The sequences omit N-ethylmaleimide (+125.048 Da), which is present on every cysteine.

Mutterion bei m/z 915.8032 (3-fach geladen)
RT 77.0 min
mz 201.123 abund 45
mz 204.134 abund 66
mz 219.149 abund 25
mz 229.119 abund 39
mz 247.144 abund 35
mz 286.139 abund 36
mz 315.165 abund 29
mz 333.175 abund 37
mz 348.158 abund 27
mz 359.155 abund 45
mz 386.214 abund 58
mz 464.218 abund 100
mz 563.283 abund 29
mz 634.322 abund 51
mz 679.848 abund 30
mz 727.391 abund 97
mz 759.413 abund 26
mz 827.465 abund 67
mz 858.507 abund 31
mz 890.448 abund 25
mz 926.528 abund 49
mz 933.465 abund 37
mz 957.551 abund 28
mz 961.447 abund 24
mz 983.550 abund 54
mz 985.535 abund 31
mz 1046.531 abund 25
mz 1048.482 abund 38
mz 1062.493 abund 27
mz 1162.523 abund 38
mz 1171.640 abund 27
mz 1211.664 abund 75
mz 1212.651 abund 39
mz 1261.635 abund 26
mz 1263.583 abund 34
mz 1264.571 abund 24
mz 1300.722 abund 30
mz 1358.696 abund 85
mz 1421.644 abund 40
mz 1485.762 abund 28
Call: ASEAIKGAVVGIDLGTTNSCVAVMEGK [99%]
Mods: only the fixed ones
Theoretical neutral mass: 2744.3725 Da
Error: +5.6 ppm
Matched intensity: 54%
Source protein: Stress-70 protein, mitochondrial (Hspa9, P48721)
Protein positions: 47-73
Protein's organism: Rattus norvegicus
Neutral mass: 2744.388 Da
Stretches of unproven order: A1-A4, I5-V9, I12-D13, G15-T16, C20-V21, G26-K27
Explained peaks: 204.134 y2 +GK; 333.175 y3 +E; 464.218 y4 +M; 563.283 y5 +V; 634.322 y6 +A; 961.447 y8 +CV; 1048.482 y9 +S; 1162.523 y10 +N; 1263.583 y11 +T; 1421.644 y13 +GT; 359.155 b4; 827.465 b9; 926.528 b10 +V; 983.550 b11 +G; 1211.664 b13 +ID; 315.165 y3-H2O; 201.123 internal ID-CO; 229.119 internal ID; 286.139 internal GID

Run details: Sampled organism(s): Rattus norvegicus. Sample details: material: cardiac mitochondria; treatment: ex vivo ischemia-reperfusion; medium: hyperglycemic Krebs-Henseleit buffer. Digested with trypsin. Analysis was carried out on Q Exactive HF.